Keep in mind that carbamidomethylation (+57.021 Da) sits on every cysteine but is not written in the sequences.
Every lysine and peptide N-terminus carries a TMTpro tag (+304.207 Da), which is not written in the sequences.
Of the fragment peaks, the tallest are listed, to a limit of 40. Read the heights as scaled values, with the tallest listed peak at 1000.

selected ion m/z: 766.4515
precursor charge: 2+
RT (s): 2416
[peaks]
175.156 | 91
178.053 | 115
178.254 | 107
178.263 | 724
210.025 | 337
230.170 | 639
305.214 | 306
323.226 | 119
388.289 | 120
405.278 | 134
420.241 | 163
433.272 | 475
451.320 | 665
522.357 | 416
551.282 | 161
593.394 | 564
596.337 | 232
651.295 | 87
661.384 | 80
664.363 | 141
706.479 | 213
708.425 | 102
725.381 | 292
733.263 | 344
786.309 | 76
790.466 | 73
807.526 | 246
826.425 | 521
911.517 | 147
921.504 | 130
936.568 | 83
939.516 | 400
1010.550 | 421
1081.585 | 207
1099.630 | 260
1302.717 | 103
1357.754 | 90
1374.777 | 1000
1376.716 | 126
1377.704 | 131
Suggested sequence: QYETIAAK - confident, 99%
Elemental formula: C57[13C]14H116N12[15N]4O20
Precursor mass error: -1.2 ppm
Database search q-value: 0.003
From protein: Desmin (Des, P31001)
Protein positions: 279-286
Measured neutral mass: 1530.888 Da
Peaks accounted for: 305.214 intact tag, 405.278 a1, 433.272 b1, 451.320 y1, 522.357 y2, 593.394 y3, 596.337 b2, 706.479 y4, 725.381 b3, 807.526 y5, 826.425 b4, 911.517 a5, 921.504 b5-H2O, 936.568 y6, 939.516 b5, 1010.550 b6, 1081.585 b7, 1099.630 y7

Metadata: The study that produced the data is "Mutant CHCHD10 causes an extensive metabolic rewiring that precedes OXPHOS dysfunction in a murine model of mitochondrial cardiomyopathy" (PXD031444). The sample comes from Mus musculus. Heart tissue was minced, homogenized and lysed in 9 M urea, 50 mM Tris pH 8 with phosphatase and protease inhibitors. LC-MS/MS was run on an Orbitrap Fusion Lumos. Experimental condition: material: heart. Peptides were produced with trypsin as the protease. Acquisition details: instrument Orbitrap Fusion Lumos, fragmentation HCD.